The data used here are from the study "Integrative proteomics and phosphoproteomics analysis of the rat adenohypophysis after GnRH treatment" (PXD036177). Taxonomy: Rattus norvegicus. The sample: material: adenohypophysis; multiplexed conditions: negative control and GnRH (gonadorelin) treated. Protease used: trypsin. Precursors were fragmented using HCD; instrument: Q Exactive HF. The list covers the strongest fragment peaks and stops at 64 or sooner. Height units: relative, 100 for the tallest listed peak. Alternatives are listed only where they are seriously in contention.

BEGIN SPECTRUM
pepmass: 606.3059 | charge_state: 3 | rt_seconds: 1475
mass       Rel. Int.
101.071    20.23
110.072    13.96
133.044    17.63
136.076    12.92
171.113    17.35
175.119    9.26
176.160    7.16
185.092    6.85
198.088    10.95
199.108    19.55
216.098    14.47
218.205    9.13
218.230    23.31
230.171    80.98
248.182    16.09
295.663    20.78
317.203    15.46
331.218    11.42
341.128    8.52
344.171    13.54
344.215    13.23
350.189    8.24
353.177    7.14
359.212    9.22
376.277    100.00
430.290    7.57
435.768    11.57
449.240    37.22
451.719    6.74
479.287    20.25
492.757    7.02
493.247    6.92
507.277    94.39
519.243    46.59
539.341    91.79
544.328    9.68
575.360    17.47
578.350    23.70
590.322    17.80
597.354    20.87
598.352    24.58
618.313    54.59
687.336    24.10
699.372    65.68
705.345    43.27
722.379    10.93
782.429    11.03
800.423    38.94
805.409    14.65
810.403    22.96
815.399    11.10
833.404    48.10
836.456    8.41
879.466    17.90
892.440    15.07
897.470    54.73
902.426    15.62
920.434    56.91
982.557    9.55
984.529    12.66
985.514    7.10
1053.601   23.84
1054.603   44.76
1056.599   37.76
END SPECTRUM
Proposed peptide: [TMT6plex]-EC[Carbamidomethyl]VSQSPTC[Carbamidomethyl]YK[TMT6plex] (99%)
Elemental formula: C71[13C]8H127N17[15N]2O25S2 | Theoretical neutral mass: 1815.8901 Da | Mass error: +3.2 ppm | Explained intensity: 63% | Bond coverage: 10 of 10 | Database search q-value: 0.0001 | Observed mass: 1815.896 Da
Interpreted peaks: 101.07 -> imm. Q, 133.04 -> imm. C(cam), 136.08 -> imm. Y, 171.11 -> internal-PT-CO, 185.09 -> internal-SP, 198.09 -> internal-SQ-H2O, 199.11 -> internal-PT, 216.10 -> internal-SQ, 230.17 -> tag ion, 331.22 -> a(1), 350.19 -> y(3)++, 359.21 -> b(1), 376.28 -> y(1), 449.24 -> y(5)++, 492.76 -> y(6)++, 519.24 -> b(2), 539.34 -> y(2), 590.32 -> a(3), 618.31 -> b(3), 687.34 -> b(4)-H2O, 699.37 -> y(3), 705.35 -> b(4), 800.42 -> y(4), 805.41 -> a(5), 815.40 -> b(5)-H2O, 833.40 -> b(5), 879.47 -> y(5)-H2O, 892.44 -> a(6), 897.47 -> y(5), 902.43 -> b(6)-H2O, 920.43 -> b(6)